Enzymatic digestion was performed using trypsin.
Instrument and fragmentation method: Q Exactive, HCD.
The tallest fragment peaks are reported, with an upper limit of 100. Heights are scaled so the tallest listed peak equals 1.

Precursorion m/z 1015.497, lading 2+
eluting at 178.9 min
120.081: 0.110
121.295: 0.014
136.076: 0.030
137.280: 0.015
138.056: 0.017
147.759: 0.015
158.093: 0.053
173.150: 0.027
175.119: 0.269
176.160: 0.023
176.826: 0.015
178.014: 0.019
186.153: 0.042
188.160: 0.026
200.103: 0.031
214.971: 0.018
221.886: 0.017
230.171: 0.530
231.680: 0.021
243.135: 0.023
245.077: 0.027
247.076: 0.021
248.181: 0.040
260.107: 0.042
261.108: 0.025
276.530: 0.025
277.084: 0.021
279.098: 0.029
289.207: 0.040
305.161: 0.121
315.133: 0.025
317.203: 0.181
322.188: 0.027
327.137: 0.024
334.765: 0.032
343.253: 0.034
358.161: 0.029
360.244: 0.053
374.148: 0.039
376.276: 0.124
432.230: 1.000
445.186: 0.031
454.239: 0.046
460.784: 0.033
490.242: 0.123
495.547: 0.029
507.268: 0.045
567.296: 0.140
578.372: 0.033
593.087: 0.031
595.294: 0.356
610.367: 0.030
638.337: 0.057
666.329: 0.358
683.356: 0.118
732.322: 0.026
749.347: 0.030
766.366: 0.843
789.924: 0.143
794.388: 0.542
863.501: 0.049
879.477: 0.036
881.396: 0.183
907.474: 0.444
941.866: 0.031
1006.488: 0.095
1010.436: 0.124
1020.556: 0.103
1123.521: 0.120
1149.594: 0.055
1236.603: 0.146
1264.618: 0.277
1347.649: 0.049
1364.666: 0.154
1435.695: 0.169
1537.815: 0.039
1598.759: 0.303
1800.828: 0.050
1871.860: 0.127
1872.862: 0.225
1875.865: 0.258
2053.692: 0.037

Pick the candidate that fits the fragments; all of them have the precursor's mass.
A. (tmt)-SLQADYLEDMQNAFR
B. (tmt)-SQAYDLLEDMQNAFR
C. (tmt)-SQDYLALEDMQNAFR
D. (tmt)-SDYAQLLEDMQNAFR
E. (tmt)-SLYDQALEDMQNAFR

Pick D, (tmt)-SDYAQLLEDMQNAFR. Matched b and y ion counts: 12 for A, 14 for B, 12 for C, 20 for D and 12 for E.

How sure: 0.99
Annotated peaks: 175.119 y_1 | 322.188 y_2 | 507.268 y_4 | 766.366 y_6 | 881.396 y_7 | 1010.436 y_8 | 1123.521 y_9 | 1236.603 y_10 | 1364.666 y_11 | 1435.695 y_12 | 1598.759 y_13 | 317.203 b_1 | 432.230 b_2 | 595.294 b_3 | 666.329 b_4 | 794.388 b_5 | 907.474 b_6 | 1020.556 b_7 | 1149.594 b_8 | 1264.618 b_9 | 158.093 y_1-NH3 | 305.161 y_2-NH3 | 490.242 y_4-NH3 | 749.347 y_6-NH3 | 1347.649 y_11-NH3 | 289.207 a_1 | 567.296 a_3 | 638.337 a_4 | 879.477 a_6 | 1006.488 p-H2O++ | 200.103 internal AQ | 243.135 internal LE | 245.077 internal ED | 247.076 internal DM | 260.107 internal MQ | 279.098 internal DY | 358.161 internal LED | 374.148 internal MQN | 445.186 internal MQNA | 120.081 Imm-F | 136.076 Imm-Y | 230.171 whole tag